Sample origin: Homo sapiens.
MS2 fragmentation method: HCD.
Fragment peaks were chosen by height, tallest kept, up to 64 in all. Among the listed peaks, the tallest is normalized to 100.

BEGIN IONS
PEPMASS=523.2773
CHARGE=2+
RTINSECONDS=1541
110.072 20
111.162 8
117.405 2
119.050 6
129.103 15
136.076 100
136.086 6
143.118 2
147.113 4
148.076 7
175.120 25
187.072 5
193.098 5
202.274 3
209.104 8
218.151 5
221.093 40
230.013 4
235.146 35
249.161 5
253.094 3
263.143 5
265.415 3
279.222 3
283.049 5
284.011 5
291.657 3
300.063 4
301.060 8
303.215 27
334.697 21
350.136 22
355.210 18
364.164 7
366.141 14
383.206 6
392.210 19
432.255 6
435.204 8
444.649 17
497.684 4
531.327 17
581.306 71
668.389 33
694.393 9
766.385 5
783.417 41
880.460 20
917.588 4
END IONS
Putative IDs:
#1 YVDHVEKR, 0.99
Formula: C46H72N14O14 | Calculated mass: 1044.5352 Da | Intensity explained: 51% | Protein: E3 ubiquitin-protein ligase Itchy homolog (ITCH, Q96J02) | Position in protein: 344-351 | Taxon: Homo sapiens | Measured neutral mass: 1044.540 Da | Order not shown by the fragments: Y1-V2
Peak identities: 136.076 is Y immonium, 783.417 is y6, 235.146 is a2, 668.389 is y5, 303.215 is y2, 175.120 is y1, 334.697 is y5^2+, 110.072 is H immonium, 392.210 is y6^2+, 531.327 is y4, 432.255 is y3, 383.206 is y6-18^2+, 766.385 is y6-17, 263.143 is b2, 253.094 is int DH